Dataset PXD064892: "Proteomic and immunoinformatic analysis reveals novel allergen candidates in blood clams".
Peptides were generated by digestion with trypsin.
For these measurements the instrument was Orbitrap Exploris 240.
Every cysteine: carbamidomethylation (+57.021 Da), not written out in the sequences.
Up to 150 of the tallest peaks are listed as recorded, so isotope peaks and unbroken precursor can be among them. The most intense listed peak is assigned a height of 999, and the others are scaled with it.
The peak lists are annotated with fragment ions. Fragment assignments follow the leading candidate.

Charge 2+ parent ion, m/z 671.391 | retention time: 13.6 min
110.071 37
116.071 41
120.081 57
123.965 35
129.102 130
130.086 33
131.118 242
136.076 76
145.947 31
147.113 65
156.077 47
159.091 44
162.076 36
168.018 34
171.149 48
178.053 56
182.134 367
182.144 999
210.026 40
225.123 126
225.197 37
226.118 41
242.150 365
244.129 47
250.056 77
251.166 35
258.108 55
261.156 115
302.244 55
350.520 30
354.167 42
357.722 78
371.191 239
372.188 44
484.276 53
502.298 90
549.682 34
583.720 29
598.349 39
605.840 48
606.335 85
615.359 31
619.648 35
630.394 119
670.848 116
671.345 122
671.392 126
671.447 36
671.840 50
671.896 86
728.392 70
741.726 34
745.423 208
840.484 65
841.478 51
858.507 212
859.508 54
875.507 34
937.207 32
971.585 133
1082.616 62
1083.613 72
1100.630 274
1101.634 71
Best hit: no reliable match